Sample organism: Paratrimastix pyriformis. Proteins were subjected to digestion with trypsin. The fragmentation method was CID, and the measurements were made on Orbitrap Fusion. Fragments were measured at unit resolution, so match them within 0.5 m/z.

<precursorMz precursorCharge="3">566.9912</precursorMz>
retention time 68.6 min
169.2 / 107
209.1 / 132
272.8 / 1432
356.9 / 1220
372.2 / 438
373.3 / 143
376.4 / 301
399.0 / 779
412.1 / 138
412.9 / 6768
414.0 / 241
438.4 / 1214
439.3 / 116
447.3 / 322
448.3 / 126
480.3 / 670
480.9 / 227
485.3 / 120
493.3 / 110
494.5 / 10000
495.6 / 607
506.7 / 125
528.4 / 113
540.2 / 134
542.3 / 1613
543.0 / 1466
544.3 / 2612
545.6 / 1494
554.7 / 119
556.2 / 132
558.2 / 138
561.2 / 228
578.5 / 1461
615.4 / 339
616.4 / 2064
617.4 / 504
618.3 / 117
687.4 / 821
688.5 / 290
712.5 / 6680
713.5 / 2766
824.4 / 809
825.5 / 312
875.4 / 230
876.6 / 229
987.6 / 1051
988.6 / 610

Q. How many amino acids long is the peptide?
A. 12 amino acid residues.

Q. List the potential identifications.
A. {"[TMT6plex]-TGLDAHYPAPAK[TMT6plex]": "99%"}

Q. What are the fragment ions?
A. y3++ = 272.8; y5++ = 356.9; y1 = 376.4; b6++ = 412.9; y6++ = 438.4; y2 = 447.3; y2 M+1 = 448.3; b7++ = 494.5; y8++ = 542.3; b8++ = 543.0; y3 = 544.3; prec-H2O+++ = 561.2; b9++ = 578.5; y4 = 615.4; b4 = 616.4; b4 M+1 = 617.4; b5 = 687.4; b5 M+1 = 688.5; y5 = 712.5; y5 M+1 = 713.5; b6 = 824.4; b6 M+1 = 825.5; y6 = 875.4; b7 = 987.6; b7 M+1 = 988.6